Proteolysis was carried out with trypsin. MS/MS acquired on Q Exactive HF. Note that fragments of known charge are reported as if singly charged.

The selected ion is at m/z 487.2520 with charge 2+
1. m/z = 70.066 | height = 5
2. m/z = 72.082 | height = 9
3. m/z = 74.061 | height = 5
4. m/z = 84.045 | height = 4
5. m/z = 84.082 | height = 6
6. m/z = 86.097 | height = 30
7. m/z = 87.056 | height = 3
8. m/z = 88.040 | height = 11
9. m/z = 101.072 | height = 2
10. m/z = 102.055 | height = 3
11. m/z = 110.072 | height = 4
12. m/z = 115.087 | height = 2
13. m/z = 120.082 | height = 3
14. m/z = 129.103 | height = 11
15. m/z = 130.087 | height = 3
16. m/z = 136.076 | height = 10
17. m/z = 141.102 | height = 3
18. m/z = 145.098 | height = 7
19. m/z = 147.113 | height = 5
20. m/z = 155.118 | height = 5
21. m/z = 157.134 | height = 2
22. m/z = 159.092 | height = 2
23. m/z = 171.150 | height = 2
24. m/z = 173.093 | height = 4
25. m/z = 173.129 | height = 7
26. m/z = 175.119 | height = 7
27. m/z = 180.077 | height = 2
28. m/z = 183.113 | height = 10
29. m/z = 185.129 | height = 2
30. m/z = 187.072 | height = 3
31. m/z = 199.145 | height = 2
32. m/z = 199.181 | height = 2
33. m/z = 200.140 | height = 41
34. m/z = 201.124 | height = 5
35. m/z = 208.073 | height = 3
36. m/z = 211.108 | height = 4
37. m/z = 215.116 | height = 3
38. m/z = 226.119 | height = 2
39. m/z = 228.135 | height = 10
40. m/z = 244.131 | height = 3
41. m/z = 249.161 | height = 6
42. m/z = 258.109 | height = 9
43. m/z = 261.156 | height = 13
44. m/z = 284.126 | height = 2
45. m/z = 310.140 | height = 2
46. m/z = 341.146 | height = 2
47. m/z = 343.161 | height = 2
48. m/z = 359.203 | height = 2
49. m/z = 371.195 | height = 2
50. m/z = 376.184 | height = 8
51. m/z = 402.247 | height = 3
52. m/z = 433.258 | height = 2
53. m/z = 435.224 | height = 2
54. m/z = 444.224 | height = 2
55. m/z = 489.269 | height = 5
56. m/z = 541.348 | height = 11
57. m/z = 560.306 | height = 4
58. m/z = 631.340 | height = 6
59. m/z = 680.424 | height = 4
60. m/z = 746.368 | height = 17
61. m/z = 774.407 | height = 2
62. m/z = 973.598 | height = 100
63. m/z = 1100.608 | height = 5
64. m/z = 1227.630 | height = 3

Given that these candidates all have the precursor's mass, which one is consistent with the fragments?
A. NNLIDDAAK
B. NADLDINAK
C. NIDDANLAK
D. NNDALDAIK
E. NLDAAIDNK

Answer: E, NLDAAIDNK.

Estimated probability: 99%
Interpreted peaks: immonium K-NH3 at 84.082; immonium L/I at 86.097; a1 at 87.056; immonium D at 88.040; y1-H2O at 129.103; y1-NH3 at 130.087; y1 at 147.113; a2 at 200.140; b2-NH3 at 211.108; b2 at 228.135; y2-NH3 at 244.131; internal DAA at 258.109; y2 at 261.156; b3 at 343.161; internal LDAA at 371.195; y3 at 376.184; y4 at 489.269; y5 at 560.306; y6 at 631.340; y7 at 746.368